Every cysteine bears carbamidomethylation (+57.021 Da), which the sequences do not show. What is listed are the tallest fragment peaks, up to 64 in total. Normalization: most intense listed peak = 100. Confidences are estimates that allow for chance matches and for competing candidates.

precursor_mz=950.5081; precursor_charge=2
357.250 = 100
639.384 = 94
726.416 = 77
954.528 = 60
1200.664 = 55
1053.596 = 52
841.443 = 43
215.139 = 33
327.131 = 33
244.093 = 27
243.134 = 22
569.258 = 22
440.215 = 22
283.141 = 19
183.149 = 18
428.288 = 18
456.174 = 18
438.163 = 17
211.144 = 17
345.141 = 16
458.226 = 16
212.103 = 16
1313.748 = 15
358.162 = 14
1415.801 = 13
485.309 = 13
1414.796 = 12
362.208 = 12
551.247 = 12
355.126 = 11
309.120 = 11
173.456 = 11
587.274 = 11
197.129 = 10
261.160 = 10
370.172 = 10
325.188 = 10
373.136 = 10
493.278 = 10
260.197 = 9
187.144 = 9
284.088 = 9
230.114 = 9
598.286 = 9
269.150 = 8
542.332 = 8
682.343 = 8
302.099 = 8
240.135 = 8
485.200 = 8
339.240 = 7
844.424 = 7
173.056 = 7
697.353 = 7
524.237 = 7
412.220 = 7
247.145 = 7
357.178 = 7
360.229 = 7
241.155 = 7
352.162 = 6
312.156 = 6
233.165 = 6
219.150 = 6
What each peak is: [(357.250, "y(3)"), (639.384, "y(7)"), (726.416, "y(8)"), (954.528, "y(10)"), (1200.664, "y(12)"), (1053.596, "y(11)"), (841.443, "y(9)"), (215.139, "a(2)"), (244.093, "DGA internal"), (243.134, "b(2)"), (569.258, "b(6)-H2O"), (283.141, "PGGA internal"), (183.149, "PI-CO internal"), (428.288, "y(4)"), (211.144, "PI internal"), (345.141, "DGAT internal"), (212.103, "PGG internal"), (1313.748, "y(13)"), (358.162, "b(3)"), (1415.801, "y(14) isotope"), (485.309, "y(5)"), (1414.796, "y(14)"), (362.208, "TLF internal"), (587.274, "b(6)"), (261.160, "LF internal"), (373.136, "EDGA internal"), (493.278, "PGGAPI internal"), (260.197, "y(2)"), (284.088, "EDG-H2O internal"), (230.114, "GAT internal"), (542.332, "y(6)"), (682.343, "b(7)-H2O"), (302.099, "EDG internal"), (339.240, "y(3)-H2O"), (173.056, "DG internal"), (412.220, "y(9)-H2O^2"), (247.145, "FV internal"), (360.229, "LFV internal"), (233.165, "LF-CO internal"), (219.150, "FV-CO internal")]
Sequence: LEDGATLFVLDSPGGAPIK
Probability correct: 0.99
Theoretical neutral mass: 1898.9989 Da | Precursor mass error: +1.4 ppm | Bonds covered: 15 of 18 | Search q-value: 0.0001 | Protein: Autotransporter beta-domain protein (HMPREF0397_1283, D5RDJ8)

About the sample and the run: The origin of the sample is Fusobacterium nucleatum subsp. nucleatum ATCC 23726. Sample details: strain: ATCC 23726; material: cells; genome: NZ_CP028109.1. Proteolysis was carried out with trypsin. Run on Orbitrap Fusion, fragmented with HCD.